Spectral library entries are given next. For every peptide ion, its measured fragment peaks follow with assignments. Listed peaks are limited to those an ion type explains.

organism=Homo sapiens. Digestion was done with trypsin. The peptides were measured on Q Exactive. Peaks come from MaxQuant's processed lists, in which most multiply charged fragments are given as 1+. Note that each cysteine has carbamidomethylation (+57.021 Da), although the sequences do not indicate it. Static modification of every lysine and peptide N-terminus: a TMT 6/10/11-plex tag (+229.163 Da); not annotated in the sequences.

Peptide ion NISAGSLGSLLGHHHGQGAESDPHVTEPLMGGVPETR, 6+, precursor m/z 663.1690
* [110.071,15] immonium H
* [158.092,4] y1-17
* [175.119,8] y1
* [189.069,4] internal MG
* [199.107,5] internal EP-28
* [207.124,5] internal PH-28
* [227.102,5] internal EP
* [230.170,8] tag ion
* [235.119,16] internal PH
* [237.134,1] internal HV
* [246.090,3] internal MGG
* [259.140,4] y2-17
* [275.125,2] internal HH
* [276.166,31] y2
* [328.149,4] internal TEP
* [334.187,5] internal PHV
* [344.212,7] b1
* [387.198,1] y3-18
* [405.209,8] y3
* [429.301,3] a2
* [435.234,2] internal PHVT
* [457.296,9] b2
* [484.254,3] y4-18
* [485.235,9] y4-17
* [502.261,100] y4
* [526.318,3] b3-18
* [544.328,9] b3
* [564.277,10] internal PHVTE
* [615.365,7] b4
* [658.351,5] y6
* [661.330,8] internal PHVTEP
* [672.387,12] b5
* [715.373,29] y7
* [731.422,2] a6
* [741.408,12] b6-18
* [759.418,26] b6
* [846.412,11] y8
* [872.503,5] b7
* [929.524,4] b8
* [948.506,2] b17^2
* [998.544,9] b9-18
* [1016.557,9] b9
* [1129.643,3] b10
* [1169.079,5] b22-18^2
* [1242.726,2] b11
* [1299.738,5] b12
* [1436.801,2] b13
* [1545.865,3] a14
* [1573.860,7] b14
* [1682.934,2] a15
* [1710.921,4] b15
* [1953.030,3] b18
* [2024.051,2] b19
* [2135.096,1] b20-18
* [2337.149,11] b22-18
* [2355.159,93] b22
* [2589.271,15] b24
Confidence in the match: high

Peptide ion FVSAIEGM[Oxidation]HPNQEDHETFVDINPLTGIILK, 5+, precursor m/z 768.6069
* [110.071,5] immonium H
* [120.081,1] immonium F
* [230.170,5] tag ion
* [272.159,1] internal SAI
* [294.181,5] internal PLT-18
* [312.191,3] internal PLT
* [376.275,27] y1
* [377.237,2] b1
* [476.305,2] b2
* [489.359,37] y2
* [563.339,1] b3
* [602.443,30] y3
* [634.373,5] b4
* [646.637,1] b15^3
* [715.527,4] y4
* [747.458,4] b5
* [772.548,10] y5
* [873.595,13] y6
* [876.501,6] b6
* [933.524,5] b7
* [1016.558,3] b8-64
* [1080.558,5] b8
* [1189.625,1] a9
* [1217.616,6] b9
* [1736.840,6] b14-64
* [1800.840,9] b14
* [1873.902,2] b15-64
* [1909.905,5] a15
* [1937.897,2] b15
* [2002.941,4] b16-64
* [2038.950,2] a16
* [2066.941,15] b16
* [2103.991,6] b17-64
* [2149.977,17] b17-18
* [2167.986,22] b17
* [2287.067,6] a18
* [2297.046,10] b18-18
* [2315.057,12] b18
* [2414.127,10] b19
* [2465.156,20] b20-64
* [2511.138,8] b20-18
* [2529.151,100] b20
* [2614.235,2] a21
* [2642.232,6] b21
* [2692.279,5] b22-64
* [2738.258,5] b22-18
* [2756.277,20] b22
Confidence in the match: high